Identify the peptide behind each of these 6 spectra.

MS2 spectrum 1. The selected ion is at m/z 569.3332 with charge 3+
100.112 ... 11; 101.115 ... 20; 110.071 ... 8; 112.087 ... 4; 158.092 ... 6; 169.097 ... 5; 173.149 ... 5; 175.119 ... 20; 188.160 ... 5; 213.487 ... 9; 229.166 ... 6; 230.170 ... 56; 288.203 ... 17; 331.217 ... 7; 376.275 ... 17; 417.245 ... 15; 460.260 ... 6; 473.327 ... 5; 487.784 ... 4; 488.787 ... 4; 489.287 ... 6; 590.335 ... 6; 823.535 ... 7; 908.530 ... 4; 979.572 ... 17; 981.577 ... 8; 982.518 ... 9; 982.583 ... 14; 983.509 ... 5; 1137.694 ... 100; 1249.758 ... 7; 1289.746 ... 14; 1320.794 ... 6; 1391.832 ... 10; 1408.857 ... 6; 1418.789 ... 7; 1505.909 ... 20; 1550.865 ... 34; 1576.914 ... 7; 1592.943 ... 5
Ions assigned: 175.12 is y1 +R; 288.20 is y2 +L; 417.25 is y3 +E; 331.22 is b1 +[+229.1629]-T; 489.29 is b3 +SA; 590.34 is b4 +T; 1289.75 is b8; 1418.79 is b9 +E; 158.09 is y1-NH3; 112.09 is R-NH3 immonium; 230.17 is tag ion
Top candidate: [+229.1629]-TSATVQK[+229.1629]DELR 99%
Chemical formula: C67[13C]8H130N18[15N]2O24 | Bonds covered: 6 of 10 | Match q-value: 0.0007 | Protein: Biorientation of chromosomes in cell division protein 1-like 1 (BOD1L1, Q8NFC6) | Protein positions: 1158-1168

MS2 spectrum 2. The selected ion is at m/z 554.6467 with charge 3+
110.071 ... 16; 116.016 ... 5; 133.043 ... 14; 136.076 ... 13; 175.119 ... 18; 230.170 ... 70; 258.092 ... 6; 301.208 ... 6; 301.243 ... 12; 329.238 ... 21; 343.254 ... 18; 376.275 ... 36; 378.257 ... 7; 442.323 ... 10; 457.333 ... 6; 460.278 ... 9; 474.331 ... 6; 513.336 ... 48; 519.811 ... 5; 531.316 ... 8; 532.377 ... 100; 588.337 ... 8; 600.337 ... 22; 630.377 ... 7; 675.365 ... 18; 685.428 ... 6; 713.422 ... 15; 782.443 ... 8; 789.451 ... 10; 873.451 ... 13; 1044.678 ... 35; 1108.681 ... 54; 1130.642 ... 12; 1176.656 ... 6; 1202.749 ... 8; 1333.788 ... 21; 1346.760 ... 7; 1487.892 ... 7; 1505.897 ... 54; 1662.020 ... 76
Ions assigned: 376.28 is y1 +K[+229.1629]; 513.34 is y2 +H; 343.25 is b1 +[+229.1629]-L; 600.34 is b3 +PC[+57.0215]; 713.42 is b4 +L; 873.45 is b5 +C[+57.0215]; 685.43 is a4; 110.07 is H immonium; 133.04 is C(cam) immonium; 136.08 is Y immonium; 230.17 is tag ion
Top candidate: [+229.1629]-LPC[+57.0215]LC[+57.0215]IYHK[+229.1629] 99%
Chemical formula: C70[13C]8H126N16[15N]2O17S2 | Bonds covered: 6 of 8 | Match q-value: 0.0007

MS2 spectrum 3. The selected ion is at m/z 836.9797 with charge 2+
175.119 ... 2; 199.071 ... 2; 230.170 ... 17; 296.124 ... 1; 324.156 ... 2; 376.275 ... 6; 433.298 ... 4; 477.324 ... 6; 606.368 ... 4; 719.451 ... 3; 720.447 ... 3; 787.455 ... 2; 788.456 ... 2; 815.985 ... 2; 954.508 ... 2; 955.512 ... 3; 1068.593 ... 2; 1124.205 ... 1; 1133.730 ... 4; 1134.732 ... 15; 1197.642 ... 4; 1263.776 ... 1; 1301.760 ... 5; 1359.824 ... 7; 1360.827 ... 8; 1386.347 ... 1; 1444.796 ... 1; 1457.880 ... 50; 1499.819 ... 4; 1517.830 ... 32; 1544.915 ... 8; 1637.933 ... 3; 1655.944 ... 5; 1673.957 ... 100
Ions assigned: 376.28 is y1 +K[+229.1629]; 477.32 is y2 +T; 606.37 is y3 +E; 719.45 is y4 +L; 1133.73 is y6 +GK[+229.1629]; 1359.82 is y8 +PE; 954.51 is b7; 199.07 is b2-H2O; 296.12 is b3-H2O; 230.17 is tag ion; 1360.83 is y8 M+1
Top candidate: [+42.0106]-SSPPEGK[+229.1629]LETK[+229.1629] 90%
Chemical formula: C68[13C]8H127N15[15N]2O24 | Bonds covered: 6 of 10 | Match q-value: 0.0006 | Protein: Death-associated protein 1 (DAP, P51397) | Protein positions: 2-12

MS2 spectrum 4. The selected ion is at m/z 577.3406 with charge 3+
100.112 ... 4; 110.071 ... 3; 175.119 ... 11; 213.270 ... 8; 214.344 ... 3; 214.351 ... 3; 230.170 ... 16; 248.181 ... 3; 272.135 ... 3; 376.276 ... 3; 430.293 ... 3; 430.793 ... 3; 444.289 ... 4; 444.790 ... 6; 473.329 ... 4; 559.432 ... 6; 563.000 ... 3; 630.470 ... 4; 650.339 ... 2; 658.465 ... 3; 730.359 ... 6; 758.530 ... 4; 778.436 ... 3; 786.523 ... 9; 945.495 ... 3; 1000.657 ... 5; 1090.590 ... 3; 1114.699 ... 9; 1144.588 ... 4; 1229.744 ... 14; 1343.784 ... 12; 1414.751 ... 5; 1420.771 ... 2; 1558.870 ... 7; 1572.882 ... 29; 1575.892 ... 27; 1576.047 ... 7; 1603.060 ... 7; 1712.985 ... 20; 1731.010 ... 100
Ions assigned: 175.12 is y1 +R; 730.36 is y6; 658.47 is b2 +[+229.1629]-K[+229.1629]A; 786.52 is b3 +Q; 444.29 is b4 2+ +T; 1000.66 is b5 +L; 1114.70 is b6 +N; 272.14 is y2-NH3; 559.43 is a1; 630.47 is a2; 758.53 is a3; 230.17 is tag ion
Top candidate: [+229.1629]-K[+229.1629]AQTLNNNVNR 99%
Chemical formula: C67[13C]8H130N22[15N]2O22 | Bonds covered: 6 of 10 | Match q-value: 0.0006 | Protein: Laminin subunit alpha-3 (LAMA3, Q16787) | Protein positions: 1915-1925

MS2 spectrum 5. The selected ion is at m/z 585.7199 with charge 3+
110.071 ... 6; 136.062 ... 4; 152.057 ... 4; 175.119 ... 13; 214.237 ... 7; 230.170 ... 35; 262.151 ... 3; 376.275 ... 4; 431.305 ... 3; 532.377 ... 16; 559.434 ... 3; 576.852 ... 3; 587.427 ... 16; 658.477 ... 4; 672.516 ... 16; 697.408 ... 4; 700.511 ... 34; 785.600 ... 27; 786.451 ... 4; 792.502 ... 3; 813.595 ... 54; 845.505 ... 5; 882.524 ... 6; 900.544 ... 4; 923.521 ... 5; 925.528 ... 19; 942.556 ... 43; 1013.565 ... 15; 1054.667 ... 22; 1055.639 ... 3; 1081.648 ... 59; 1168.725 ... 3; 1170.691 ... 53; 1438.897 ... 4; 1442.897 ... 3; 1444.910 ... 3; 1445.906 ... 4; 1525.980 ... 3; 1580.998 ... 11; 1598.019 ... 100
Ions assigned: 175.12 is y1 +R; 532.38 is y2 +K[+229.1629]; 845.51 is y5 +PSE; 942.56 is y6 +P; 1055.64 is y7 +L; 1168.73 is y8 +L; 587.43 is b1 +[+229.1629]-K[+229.1629]; 700.51 is b2 +L; 813.60 is b3 +L; 925.53 is y6-NH3; 559.43 is a1; 672.52 is a2; 785.60 is a3; 230.17 is tag ion
Top candidate: [+229.1629]-K[+229.1629]LLPPSEK[+229.1629]R 99%
Chemical formula: C72[13C]12H146N17[15N]3O19 | Bonds covered: 6 of 8 | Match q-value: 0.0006 | Protein: Heterogeneous nuclear ribonucleoprotein U-like protein 2 (HNRNPUL2, Q1KMD3) | Protein positions: 631-639

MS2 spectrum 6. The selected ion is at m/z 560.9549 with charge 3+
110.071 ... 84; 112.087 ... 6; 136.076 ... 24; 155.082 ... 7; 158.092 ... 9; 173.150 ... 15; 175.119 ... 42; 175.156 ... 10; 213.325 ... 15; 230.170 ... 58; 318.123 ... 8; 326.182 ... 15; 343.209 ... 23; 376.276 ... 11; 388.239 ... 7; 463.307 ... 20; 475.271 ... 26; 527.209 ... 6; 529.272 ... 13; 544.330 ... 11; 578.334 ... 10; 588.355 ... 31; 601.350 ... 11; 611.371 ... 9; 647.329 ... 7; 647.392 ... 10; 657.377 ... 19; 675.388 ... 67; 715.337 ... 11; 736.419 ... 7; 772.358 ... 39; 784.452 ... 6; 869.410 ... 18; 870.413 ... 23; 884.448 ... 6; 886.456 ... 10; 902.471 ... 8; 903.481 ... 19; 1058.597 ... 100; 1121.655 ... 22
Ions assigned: 175.12 is y1 +R; 343.21 is y3 +PA; 529.27 is y5 +GE; 715.34 is y7 +GE; 772.36 is y8 +G; 869.41 is y9 +P; 388.24 is b2 +[+229.1629]-SA; 475.27 is b3 +S; 588.36 is b4 +L; 675.39 is b5 +S; 158.09 is y1-NH3; 326.18 is y3-NH3; 657.38 is b5-H2O; 647.39 is a5; 155.08 is int PG; 527.21 is int PGGEGE; 110.07 is H immonium; 112.09 is R-NH3 immonium; 230.17 is tag ion
Top candidate: [+229.1629]-SASLSHPGGEGEPAR 99%
Chemical formula: C67[13C]4H114N21[15N]O25 | Bonds covered: 10 of 14 | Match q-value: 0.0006 | Protein: Protein Shroom1 (SHROOM1, Q2M3G4) | Protein positions: 186-200

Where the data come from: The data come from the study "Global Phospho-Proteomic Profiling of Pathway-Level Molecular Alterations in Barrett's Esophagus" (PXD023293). The sample comes from Homo sapiens. Biopsies lysed in 8 M urea, homogenized, reduced/alkylated, trypsin digested, TMT-11plex labelled and pooled; offline reverse-phase fractionation (discovery cohort); TiO2 phosphopeptide enrichment; Easy nLC 1200 nanoflow LC on Q Exactive HF-X, HCD; MaxQuant search. Digestion: trypsin. Mass spectrometer: Q Exactive HF-X. Peaks come from MaxQuant's processed lists, in which most multiply charged fragments are given as 1+.